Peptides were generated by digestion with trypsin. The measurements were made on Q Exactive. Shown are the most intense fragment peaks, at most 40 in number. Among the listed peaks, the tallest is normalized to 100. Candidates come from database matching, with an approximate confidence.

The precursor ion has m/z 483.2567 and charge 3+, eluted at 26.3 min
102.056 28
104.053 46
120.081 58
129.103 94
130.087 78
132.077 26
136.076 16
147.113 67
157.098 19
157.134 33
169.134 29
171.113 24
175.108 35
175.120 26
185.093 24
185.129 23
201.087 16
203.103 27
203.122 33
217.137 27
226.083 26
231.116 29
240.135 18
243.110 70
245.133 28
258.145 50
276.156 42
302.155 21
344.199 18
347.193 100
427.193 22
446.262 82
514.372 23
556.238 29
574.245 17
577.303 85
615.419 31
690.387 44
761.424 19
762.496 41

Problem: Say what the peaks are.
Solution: 147.11 (y1) | 276.16 (y2) | 347.19 (y3) | 446.26 (y4) | 577.30 (y5) | 690.39 (y6) | 761.42 (y7) | 243.11 (b2) | 574.25 (b5) | 129.10 (y1-H2O) | 130.09 (y1-NH3) | 258.15 (y2-H2O) | 226.08 (b2-NH3) | 427.19 (b4-H2O) | 556.24 (b5-H2O) | 157.13 (LA-CO internal) | 171.11 (VA internal) | 175.11 (TT-CO internal) | 185.09 (TT-H2O internal) | 185.13 (LA internal) | 201.09 (AE internal) | 203.10 (TT internal) | 203.12 (MV-CO internal) | 217.14 (LM-CO internal) | 231.12 (MV internal) | 245.13 (LM internal) | 302.16 (MVA internal) | 344.20 (LMV internal) | 102.06 (E immonium) | 104.05 (M immonium)

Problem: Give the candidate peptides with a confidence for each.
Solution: NQTTELALMVAEK, probability 99%

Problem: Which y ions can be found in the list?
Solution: y1, y2, y3, y4, y5, y6 and y7.